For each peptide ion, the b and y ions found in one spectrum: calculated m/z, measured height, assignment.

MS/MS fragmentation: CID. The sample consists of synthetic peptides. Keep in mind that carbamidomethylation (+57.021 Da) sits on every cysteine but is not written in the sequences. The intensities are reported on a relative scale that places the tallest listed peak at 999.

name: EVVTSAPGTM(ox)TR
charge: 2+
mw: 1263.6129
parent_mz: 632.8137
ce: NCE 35
data:
  229.118: 30  # b2
  276.167: 10  # y2
  328.187: 40  # b3
  339.666: 10  # y6(2+)
  375.184: 20  # y7(2+)
  423.202: 20  # y3
  429.234: 40  # b4
  469.224: 40  # y9(2+)
  516.266: 40  # b5
  518.758: 50  # y10(2+)
  524.250: 20  # y4
  568.292: 30  # y11(2+)
  581.271: 30  # y5
  587.304: 240  # b6
  678.324: 999  # y6
  749.361: 190  # y7
  836.393: 150  # y8
  937.441: 150  # y9
  1036.509: 40  # y10
  1090.509: 10  # b11

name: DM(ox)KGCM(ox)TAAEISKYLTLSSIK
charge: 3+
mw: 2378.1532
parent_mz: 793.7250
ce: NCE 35
data:
  263.070: 33  # b2
  347.229: 33  # y3
  434.261: 49  # y4
  462.774: 16  # y8(2+)
  499.691: 16  # b9(2+)
  526.821: 33  # y9(2+)
  547.345: 49  # y5
  564.212: 49  # b10(2+)
  570.337: 65  # y10(2+)
  608.217: 33  # b5
  620.754: 33  # b11(2+)
  626.879: 65  # y11(2+)
  648.393: 98  # y6
  664.270: 49  # b12(2+)
  691.401: 49  # y12(2+)
  726.919: 49  # y13(2+)
  728.317: 98  # b13(2+)
  755.252: 999  # b6
  761.477: 229  # y7
  762.438: 213  # y14(2+)
  809.849: 33  # b14(2+)
  812.961: 16  # y15(2+)
  856.300: 16  # b7
  866.391: 65  # b15(2+)
  886.479: 49  # y16(2+)
  916.915: 33  # b16(2+)
  924.540: 344  # y8
  927.337: 33  # b8
  966.494: 65  # y17(2+)
  973.457: 49  # b17(2+)
  995.005: 557  # y18(2+)
  998.374: 33  # b9
  1016.973: 33  # b18(2+)
  1052.635: 98  # y9
  1059.053: 98  # y19(2+)
  1060.489: 49  # b19(2+)
  1117.031: 65  # b20(2+)
  1127.417: 82  # b10
  1139.667: 147  # y10
  1240.501: 49  # b11
  1252.751: 33  # y11
  1327.533: 33  # b12

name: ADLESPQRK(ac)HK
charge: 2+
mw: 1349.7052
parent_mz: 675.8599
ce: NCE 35
data:
  284.172: 10  # y2
  300.155: 20  # b3
  418.248: 30  # y6(2+)
  429.198: 20  # b4
  454.277: 20  # y3
  461.764: 210  # y7(2+)
  516.230: 20  # b5
  526.286: 30  # y8(2+)
  534.278: 10  # b9(2+)
  582.828: 999  # y9(2+)
  602.807: 180  # b10(2+)
  610.378: 30  # y4
  640.341: 20  # y10(2+)
  835.490: 100  # y6
  897.442: 30  # b8
  922.522: 60  # y7
  1051.564: 20  # y8
  1067.548: 110  # b9
  1204.607: 90  # b10

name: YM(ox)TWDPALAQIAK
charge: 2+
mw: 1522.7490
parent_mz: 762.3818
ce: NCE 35
data:
  311.106: 270  # b2
  331.234: 40  # y3
  412.154: 110  # b3
  459.293: 80  # y4
  530.330: 190  # y5
  598.233: 200  # b4
  607.332: 10  # y11(2+)
  643.414: 70  # y6
  680.850: 30  # y12(2+)
  713.260: 430  # b5
  714.451: 150  # y7
  811.504: 999  # y8
  881.350: 40  # b7
  926.531: 549  # y9
  994.434: 130  # b8
  1065.471: 70  # b9
  1112.610: 330  # y10
  1193.530: 40  # b10
  1213.658: 739  # y11
  1306.614: 50  # b11
  1360.693: 10  # y12
  1377.651: 40  # b12